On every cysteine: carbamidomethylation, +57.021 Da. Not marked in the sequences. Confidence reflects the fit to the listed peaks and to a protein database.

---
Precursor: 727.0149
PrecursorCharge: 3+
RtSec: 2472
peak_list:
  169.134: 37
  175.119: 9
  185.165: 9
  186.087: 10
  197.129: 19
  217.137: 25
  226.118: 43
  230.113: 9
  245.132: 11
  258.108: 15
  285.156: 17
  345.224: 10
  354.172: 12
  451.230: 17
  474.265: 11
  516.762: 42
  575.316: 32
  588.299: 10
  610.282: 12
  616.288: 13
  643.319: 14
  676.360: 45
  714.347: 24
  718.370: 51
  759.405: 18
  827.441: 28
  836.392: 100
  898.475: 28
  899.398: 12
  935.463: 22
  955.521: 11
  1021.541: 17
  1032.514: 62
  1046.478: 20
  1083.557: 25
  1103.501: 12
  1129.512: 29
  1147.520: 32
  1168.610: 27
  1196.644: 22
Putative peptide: MLFSHPADFTPVCTTELGR (near certain)
Mods: only the fixed ones
Monoisotopic mass: 2178.0238 Da
Precursor error: -0.4 ppm
Share of listed intensity explained: 56%
Bond coverage: 12 of 18
Interpreted peaks:
169.13 internal PV-CO
175.12 y(1)
197.13 internal PV
217.14 a(2)
245.13 b(2)
345.22 y(3)
474.27 y(4)
516.76 y(9)^2
575.32 y(5)
588.30 a(5)
616.29 b(5)
676.36 y(6)
836.39 y(7)
899.40 b(8)
935.46 y(8)
1032.51 y(9)
1046.48 b(9)
1129.51 b(10)-H2O
1147.52 b(10)
Likely interfering peptide: QELGQALATFGYR, 2+, precursor 727.38. Ions: b(2) 258.11, y(5) 643.32, y(7) 827.44, y(8) 898.48, y(10) 1083.56, y(11) 1196.64

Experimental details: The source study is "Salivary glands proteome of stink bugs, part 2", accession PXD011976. Taxonomy: Nezara viridula. The sample: material: salivary glands; sex and stage: mature female; extract: soluble protein extract, trypsin digest. Proteins were proteolysed with trypsin. MS used: Q Exactive Plus.